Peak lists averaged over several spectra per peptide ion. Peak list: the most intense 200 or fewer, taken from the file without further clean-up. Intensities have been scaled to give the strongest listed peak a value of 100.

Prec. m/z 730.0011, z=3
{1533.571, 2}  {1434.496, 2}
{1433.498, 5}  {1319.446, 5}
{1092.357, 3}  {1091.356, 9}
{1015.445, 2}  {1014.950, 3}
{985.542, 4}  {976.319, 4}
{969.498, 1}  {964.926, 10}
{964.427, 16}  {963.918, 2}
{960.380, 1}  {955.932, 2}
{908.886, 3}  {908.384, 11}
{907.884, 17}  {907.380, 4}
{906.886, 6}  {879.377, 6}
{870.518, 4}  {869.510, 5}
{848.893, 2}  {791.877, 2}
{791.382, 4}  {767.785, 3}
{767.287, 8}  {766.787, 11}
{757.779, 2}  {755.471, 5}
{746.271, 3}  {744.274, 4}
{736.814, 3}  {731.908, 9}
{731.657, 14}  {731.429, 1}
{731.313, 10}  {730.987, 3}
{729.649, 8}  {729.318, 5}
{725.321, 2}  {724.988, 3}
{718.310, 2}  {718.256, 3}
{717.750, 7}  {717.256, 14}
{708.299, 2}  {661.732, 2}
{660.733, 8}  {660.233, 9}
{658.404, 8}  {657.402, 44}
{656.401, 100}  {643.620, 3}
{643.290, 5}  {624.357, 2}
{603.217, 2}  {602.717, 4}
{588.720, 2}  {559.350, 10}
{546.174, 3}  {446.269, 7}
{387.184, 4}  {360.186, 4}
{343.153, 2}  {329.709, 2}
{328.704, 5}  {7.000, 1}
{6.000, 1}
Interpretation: KEEEDDDDDLDNVPLALSR
Posterior probability: 0.99
Close rivals: none close
Formula: C89H142N24O40 | Calculated monoisotopic mass: 2186.9815 Da
Fragment assignments: y4 = 446.269, y5 = 559.350, y6 = 656.401, y6^2+ = 328.704, y7 = 755.471, y8 = 869.510, b3 = 387.184, b6 = 746.271, b8 = 976.319, b9 = 1091.356, b9^2+ = 546.174, b10^2+ = 602.717, b11 = 1319.446, b11^2+ = 660.233, b12 = 1433.498, b12^2+ = 717.256, b13^2+ = 766.787, b17^2+ = 963.918, b13-H2O^2+ = 757.779, int(LDN) = 343.153, b10^2+ iso1 = 603.217, y6 iso1 = 657.402, y6 iso2 = 658.404, b11^2+ iso1 = 660.733, b12^2+ iso1 = 717.750, b12^2+ iso2 = 718.256, b13^2+ iso1 = 767.287, b13^2+ iso2 = 767.785, y8 iso1 = 870.518, b9 iso1 = 1092.357, b12 iso1 = 1434.496

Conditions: Sample organism: Zea mays. Fragmentation: CID.